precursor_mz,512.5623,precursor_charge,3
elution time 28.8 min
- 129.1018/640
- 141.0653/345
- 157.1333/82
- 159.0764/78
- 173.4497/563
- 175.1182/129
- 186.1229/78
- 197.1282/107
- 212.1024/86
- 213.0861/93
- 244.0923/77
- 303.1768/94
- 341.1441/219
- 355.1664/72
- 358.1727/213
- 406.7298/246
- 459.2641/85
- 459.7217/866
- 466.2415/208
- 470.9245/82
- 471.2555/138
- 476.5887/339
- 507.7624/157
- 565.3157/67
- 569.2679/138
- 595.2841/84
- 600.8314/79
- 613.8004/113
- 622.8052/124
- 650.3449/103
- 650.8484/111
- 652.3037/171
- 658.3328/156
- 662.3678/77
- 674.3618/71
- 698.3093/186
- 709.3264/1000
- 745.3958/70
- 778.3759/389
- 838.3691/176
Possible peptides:
1) GKGDPNEEGGEYQR, probability 99%
Mods: none | Elemental formula: C62H94N20O26 | Monoisotopic mass: 1534.6648 Da | Mass error: +0.2 ppm | Matched intensity: 35%
Peak assignments:
- 129.1018/640 <none>
- 141.0653/345 <none>
- 157.1333/82 <none>
- 159.0764/78 <none>
- 173.4497/563 <none>
- 175.1182/129 <y1>
- 186.1229/78 <b2>
- 197.1282/107 <none>
- 212.1024/86 <none>
- 213.0861/93 <none>
- 244.0923/77 <internal EGG>
- 303.1768/94 <y2>
- 341.1441/219 <b4-NH3>
- 355.1664/72 <y6^2+>
- 358.1727/213 <b4>
- 406.7298/246 <none>
- 459.2641/85 <none>
- 459.7217/866 <none>
- 466.2415/208 <y3>
- 470.9245/82 <none>
- 471.2555/138 <none>
- 476.5887/339 <none>
- 507.7624/157 <none>
- 565.3157/67 <none>
- 569.2679/138 <b6>
- 595.2841/84 <y4>
- 600.8314/79 <none>
- 613.8004/113 <none>
- 622.8052/124 <none>
- 650.3449/103 <none>
- 650.8484/111 <none>
- 652.3037/171 <y5>
- 658.3328/156 <none>
- 662.3678/77 <none>
- 674.3618/71 <none>
- 698.3093/186 <b7>
- 709.3264/1000 <y6>
- 745.3958/70 <none>
- 778.3759/389 <none>
- 838.3691/176 <y7>

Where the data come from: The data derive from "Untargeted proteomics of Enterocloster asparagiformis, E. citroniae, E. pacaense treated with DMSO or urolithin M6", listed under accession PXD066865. Sample conditions: material: cell lysate; treatment: vehicle (DMSO); time: 4 h. enzyme=trypsin. MS used: Orbitrap Fusion.